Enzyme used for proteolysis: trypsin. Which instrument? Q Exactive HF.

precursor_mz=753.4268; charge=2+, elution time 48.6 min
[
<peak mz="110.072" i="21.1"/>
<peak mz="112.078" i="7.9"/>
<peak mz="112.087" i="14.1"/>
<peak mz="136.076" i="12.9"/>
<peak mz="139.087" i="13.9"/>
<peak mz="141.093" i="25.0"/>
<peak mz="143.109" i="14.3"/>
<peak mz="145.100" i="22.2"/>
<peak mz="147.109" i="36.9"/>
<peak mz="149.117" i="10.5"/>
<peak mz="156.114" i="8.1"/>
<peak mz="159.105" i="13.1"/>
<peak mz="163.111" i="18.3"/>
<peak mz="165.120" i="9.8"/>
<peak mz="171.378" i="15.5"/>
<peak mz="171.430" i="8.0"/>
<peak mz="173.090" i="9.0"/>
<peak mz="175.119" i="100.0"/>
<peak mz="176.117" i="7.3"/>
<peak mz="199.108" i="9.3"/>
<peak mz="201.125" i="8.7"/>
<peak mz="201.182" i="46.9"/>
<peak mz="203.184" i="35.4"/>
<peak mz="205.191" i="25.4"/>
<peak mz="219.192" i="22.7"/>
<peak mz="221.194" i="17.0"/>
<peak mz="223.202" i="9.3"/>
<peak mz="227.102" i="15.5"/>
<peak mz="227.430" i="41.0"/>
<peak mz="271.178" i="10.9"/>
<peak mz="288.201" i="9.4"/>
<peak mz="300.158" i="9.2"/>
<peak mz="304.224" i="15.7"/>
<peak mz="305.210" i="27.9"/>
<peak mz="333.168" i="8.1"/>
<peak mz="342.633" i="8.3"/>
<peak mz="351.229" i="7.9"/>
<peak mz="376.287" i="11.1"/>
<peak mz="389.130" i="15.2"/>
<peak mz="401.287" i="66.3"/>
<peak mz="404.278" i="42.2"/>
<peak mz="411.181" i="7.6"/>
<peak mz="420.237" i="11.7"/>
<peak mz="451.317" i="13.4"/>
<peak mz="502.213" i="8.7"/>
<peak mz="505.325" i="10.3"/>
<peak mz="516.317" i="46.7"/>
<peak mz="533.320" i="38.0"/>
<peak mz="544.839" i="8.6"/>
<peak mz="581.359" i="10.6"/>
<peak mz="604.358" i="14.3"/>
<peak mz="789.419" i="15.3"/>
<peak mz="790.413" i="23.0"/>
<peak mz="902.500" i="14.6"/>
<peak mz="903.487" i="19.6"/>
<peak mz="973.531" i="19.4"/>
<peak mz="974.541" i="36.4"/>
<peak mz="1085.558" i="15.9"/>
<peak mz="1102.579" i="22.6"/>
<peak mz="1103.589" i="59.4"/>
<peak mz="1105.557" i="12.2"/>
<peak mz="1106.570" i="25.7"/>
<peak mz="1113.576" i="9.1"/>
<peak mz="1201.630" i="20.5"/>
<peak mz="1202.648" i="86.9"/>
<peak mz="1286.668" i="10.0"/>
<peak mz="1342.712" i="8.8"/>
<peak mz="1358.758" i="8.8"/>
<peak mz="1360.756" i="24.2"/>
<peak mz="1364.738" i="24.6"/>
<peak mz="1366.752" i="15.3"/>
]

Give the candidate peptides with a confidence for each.
[+304.2054]-VEALSADDILR (confident)

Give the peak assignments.
y1+ (175.12), y3+ (401.29), y4+ (516.32), b1+ (404.28), b2+ (533.32), tag ion (305.21), y10+ (1102.58), y9+ (973.53), y10-NH3+ (1085.56), y7+ (789.42), int. SADD (389.13), y8+ (902.50), b3+ (604.36), imm R-NH3 (112.09), b8+ (1105.56), a1+ (376.29), y2-NH3+ (271.18), a2+ (505.33), y2+ (288.20)

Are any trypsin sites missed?
None present.

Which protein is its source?
Dysferlin (A0A8C2S3A3), residues 592 to 602; it is shared, with other genes numbering 4.